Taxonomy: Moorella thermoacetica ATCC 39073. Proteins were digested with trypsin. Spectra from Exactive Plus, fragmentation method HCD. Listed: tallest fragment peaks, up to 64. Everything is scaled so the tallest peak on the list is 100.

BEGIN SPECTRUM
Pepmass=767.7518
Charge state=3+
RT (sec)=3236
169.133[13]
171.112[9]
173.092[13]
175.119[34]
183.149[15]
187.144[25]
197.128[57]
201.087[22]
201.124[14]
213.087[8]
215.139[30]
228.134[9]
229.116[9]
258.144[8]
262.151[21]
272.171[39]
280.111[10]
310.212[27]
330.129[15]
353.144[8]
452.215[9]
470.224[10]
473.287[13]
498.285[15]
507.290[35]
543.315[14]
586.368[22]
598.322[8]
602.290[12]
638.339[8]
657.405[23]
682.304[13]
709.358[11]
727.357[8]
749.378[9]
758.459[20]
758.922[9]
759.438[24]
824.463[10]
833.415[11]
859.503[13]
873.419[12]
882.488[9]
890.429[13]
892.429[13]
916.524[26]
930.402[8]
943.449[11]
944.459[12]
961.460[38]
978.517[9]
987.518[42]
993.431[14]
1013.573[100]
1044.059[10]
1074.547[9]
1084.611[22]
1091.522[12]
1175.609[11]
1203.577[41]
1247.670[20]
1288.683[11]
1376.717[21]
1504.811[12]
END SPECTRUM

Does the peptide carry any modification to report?
No, there is none to report.

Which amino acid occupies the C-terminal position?
Arginine [R].

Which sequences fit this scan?
ITLPDGTVKEYAPGTTALQVAR 0.99

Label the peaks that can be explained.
{"1013.57": "y(10)", "197.13": "b(2)-H2O", "987.52": "y(19)++", "507.29": "y(10)++", "175.12": "y(1)", "215.14": "b(2)", "310.21": "b(3)-H2O", "916.52": "y(9)", "187.14": "a(2)", "657.41": "y(6)", "586.37": "y(5)", "1084.61": "y(11)", "1376.72": "y(13)", "1247.67": "y(12)", "758.46": "y(7)", "498.29": "y(10)-H2O++", "201.12": "internal-TV", "859.50": "y(8)", "473.29": "y(4)", "173.09": "internal-TA", "1504.81": "y(14)", "1288.68": "b(12)", "470.22": "internal-PDGTV", "1044.06": "y(20)++", "978.52": "y(19)-H2O++", "171.11": "internal-VA", "228.13": "internal-QV", "258.14": "internal-KE", "598.32": "internal-PDGTVK", "213.09": "internal-PD"}

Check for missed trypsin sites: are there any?
1 altogether: after K9.

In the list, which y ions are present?
y1, y4, y5, y6, y7, y8, y9, y10, y11, y12, y13, y14, y19 and y20.

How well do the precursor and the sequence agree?
Theoretical m/z = 767.7531, thus error = -1.8 ppm.

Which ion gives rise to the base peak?
Ion: y(10). m/z: 1013.573. Corresponds to the last 10 residues (PGTTALQVAR), charge 1+.